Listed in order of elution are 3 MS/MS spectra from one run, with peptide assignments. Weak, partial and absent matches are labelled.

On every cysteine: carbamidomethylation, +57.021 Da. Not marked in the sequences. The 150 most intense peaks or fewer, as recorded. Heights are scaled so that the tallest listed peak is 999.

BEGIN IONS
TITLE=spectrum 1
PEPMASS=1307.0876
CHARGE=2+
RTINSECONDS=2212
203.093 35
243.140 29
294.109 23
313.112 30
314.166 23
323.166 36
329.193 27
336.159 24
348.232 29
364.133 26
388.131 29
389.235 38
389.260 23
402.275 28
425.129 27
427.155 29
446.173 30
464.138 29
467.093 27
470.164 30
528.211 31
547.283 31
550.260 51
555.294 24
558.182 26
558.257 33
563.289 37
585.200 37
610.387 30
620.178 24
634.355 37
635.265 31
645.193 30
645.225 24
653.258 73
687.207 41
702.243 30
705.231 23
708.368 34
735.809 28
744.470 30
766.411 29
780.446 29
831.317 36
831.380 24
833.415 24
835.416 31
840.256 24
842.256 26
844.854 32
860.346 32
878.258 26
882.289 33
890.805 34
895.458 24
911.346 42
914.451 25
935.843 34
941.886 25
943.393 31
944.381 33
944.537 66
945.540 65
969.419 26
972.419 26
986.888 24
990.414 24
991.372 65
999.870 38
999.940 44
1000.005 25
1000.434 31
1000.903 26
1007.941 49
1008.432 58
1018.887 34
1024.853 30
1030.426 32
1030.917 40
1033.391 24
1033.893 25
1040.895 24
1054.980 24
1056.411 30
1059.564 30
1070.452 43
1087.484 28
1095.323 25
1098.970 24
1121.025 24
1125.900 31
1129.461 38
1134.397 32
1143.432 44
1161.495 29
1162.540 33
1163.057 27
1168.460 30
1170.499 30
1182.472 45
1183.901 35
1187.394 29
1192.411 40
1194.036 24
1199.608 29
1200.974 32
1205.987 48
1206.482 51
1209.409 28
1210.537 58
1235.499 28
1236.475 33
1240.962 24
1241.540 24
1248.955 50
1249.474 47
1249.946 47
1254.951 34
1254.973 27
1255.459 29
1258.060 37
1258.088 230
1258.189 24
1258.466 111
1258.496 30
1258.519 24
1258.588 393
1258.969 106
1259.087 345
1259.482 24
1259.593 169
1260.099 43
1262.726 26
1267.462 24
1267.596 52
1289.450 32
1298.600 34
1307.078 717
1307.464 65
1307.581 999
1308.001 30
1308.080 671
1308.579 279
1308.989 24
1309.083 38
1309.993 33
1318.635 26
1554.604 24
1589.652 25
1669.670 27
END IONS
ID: S(+79.97)RSIEEEQEQEEDGGSQLILEK
Assignment confidence: 80%
Also possible: SRS(+79.97)IEEEQEQEEDGGSQLILEK (10%)
Same sequence; the site is what is uncertain.
Protein match: Matrix-remodeling-associated protein 5 (MXRA5, Q9NR99)
Organism: Homo sapiens
Matched peaks (first sequence):
1258.088 → parent-H3PO4²⁺
653.258 → b5
944.537 → y9
945.540 → y9 isotope
991.372 → b17-NH3²⁺
1070.452 → b9-H3PO4
911.346 → b7
389.235 → y3
999.870 → b17²⁺
935.843 → b16²⁺
1056.411 → b18²⁺
1059.564 → y10
972.419 → y17-NH3²⁺
1554.604 → b12

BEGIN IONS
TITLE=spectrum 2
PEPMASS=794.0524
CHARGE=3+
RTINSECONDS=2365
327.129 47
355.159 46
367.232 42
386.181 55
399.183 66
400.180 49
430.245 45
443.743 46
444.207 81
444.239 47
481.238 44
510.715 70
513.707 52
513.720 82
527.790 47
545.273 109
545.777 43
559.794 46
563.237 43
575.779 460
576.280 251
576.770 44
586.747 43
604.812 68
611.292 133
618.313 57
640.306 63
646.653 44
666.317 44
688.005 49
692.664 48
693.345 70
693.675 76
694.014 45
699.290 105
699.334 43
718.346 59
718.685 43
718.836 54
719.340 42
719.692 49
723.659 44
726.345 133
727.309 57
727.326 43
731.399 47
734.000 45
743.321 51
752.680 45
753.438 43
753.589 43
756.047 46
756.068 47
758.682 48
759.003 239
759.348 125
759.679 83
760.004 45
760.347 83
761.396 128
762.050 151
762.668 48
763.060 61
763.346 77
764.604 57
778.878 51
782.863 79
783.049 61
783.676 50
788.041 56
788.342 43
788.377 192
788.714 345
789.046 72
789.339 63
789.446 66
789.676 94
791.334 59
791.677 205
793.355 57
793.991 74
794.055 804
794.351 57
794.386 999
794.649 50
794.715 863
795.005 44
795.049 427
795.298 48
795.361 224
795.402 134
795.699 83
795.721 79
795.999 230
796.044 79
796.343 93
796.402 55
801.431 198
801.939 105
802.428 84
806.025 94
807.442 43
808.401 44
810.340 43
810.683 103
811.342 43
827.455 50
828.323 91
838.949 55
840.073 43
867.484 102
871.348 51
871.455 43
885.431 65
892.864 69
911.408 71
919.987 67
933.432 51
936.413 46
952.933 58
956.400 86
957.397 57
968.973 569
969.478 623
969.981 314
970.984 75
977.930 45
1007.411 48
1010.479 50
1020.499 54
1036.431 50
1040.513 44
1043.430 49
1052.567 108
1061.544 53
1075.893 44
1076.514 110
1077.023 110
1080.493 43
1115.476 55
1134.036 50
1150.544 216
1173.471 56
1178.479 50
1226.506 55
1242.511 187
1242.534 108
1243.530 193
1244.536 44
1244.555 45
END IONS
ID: LDNTPAS(+79.97)PPRSPAEPNDIPIAK
Assignment confidence: 85%
Modified residues: phosphorylation on S7
Mass error: -4.9 ppm
Explained intensity: 40%
Protein match: Transforming acidic coiled-coil-containing protein 2 (TACC2, O95359)
Organism: Homo sapiens
Order taken from the database: N3-T4, P5-S7, P8-E14, P15-K22
Matched peaks:
794.386 → parent³⁺ isotope
794.715 → parent³⁺ 2nd isotope
794.055 → parent³⁺
969.478 → y18²⁺ isotope
968.973 → y18²⁺
795.049 → parent³⁺ 3rd isotope
788.714 → parent-NH3³⁺ isotope
969.981 → y18²⁺ 2nd isotope
801.431 → y15²⁺
788.377 → parent-NH3³⁺
761.396 → parent-H3PO4³⁺
1076.514 → y20²⁺
1077.023 → y20²⁺ isotope
801.939 → y15²⁺ isotope
867.484 → y8
444.207 → b4
789.046 → parent-NH3³⁺ 2nd isotope
919.987 → y18-H3PO4²⁺
788.041 → parent-H2O³⁺
1010.479 → y19-H2O²⁺
1134.036 → y21²⁺
871.455 → y17-H3PO4²⁺

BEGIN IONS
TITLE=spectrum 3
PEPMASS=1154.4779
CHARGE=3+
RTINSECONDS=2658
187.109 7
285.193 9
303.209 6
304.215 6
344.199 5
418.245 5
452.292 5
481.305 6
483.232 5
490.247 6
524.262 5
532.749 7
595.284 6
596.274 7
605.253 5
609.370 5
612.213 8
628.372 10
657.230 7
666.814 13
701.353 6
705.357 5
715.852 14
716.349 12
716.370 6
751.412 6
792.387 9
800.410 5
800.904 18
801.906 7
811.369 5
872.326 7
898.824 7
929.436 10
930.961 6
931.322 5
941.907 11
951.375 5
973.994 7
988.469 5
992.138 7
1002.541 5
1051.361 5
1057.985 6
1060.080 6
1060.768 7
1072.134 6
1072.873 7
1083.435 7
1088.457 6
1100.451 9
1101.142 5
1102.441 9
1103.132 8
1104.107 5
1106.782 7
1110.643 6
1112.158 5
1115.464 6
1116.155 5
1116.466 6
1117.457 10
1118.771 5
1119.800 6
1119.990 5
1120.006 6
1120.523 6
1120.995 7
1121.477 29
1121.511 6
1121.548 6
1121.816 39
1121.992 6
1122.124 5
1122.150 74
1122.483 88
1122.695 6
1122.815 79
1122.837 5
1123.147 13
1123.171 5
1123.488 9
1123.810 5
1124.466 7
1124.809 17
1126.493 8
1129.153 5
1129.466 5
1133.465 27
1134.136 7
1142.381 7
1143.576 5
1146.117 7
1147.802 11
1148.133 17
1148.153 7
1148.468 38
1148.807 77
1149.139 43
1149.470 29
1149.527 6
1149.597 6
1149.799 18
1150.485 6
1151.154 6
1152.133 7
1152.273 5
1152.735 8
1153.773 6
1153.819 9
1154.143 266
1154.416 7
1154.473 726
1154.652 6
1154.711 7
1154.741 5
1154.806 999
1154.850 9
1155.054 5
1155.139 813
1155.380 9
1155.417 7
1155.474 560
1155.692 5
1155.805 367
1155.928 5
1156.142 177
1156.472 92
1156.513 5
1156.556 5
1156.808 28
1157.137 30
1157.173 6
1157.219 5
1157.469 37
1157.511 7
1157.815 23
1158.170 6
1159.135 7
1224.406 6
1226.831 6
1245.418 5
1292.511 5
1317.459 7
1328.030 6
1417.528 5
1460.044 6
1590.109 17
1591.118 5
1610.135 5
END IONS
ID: GVKPVFSIGDEEEYDTDEIDSSSM(+15.99)S(+79.97)DDDRK
Assignment confidence: 45%
Also possible: GVKPVFSIGDEEEYDTDEIDSSS(+79.97)M(+15.99)SDDDRK (25%); GVKPVFSIGDEEEYDTDEIDS(+79.97)SSM(+15.99)SDDDRK (10%); GVKPVFSIGDEEEYDTDEIDSS(+79.97)SM(+15.99)SDDDRK (10%)
Same sequence; the site is what is uncertain.
Protein match: TBC1 domain family member 23 (TBC1D23, Q9NUY8)
Organism: Homo sapiens
Matched peaks (first sequence):
1154.473 → parent³⁺
1148.807 → parent-H2O³⁺ isotope
1149.139 → parent-H2O³⁺ 2nd isotope
1148.468 → parent-H2O³⁺
1149.470 → parent-H2O³⁺ 3rd isotope
628.372 → b6
1102.441 → y28³⁺
285.193 → b3
612.213 → y10²⁺
898.824 → y15²⁺
1317.459 → y22²⁺
1120.006 → b20²⁺
481.305 → b5
303.209 → y2
418.245 → y3
1417.528 → y24²⁺
951.375 → y8-H3PO4

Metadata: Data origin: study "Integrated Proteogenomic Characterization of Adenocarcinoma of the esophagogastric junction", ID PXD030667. The material is from Homo sapiens. The enzyme used for digestion was trypsin. Spectrometer: autoflex.